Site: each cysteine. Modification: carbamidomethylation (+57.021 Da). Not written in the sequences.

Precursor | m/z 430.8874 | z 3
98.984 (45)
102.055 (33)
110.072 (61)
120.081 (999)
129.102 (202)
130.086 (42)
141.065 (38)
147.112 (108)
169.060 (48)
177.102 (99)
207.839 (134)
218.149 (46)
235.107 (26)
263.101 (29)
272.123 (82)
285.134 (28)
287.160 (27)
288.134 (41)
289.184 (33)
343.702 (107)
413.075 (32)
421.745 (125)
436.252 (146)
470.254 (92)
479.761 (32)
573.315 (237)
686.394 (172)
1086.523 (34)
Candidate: EGFDGVLHFAAK - confident, 99%
Modified residues: none
Bonds covered: 7 of 11
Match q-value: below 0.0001
Protein's organism: Amycolatopsis mediterranei
Measured neutral mass: 1289.640 Da
Order not shown by the fragments: E1-D4, G5-V6
Assigned peaks:
102.06: a1
110.07: immonium H
120.08: immonium F
129.10: y1-H2O
130.09: y1-NH3
147.11: y1
169.06: b2-H2O
218.15: y2
235.11: FD-CO internal
263.10: FD internal
272.12: DGV internal
285.13: HF internal
287.16: y5²⁺
289.18: y3
343.70: y6²⁺
421.75: y8²⁺
436.25: y4
470.25: y9-H2O²⁺
573.32: y5
686.39: y6

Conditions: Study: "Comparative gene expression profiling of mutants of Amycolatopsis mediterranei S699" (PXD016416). Species of origin: Amycolatopsis mediterranei S699. The sample: material: cells. The sample was digested using trypsin. Data acquired on Q Exactive.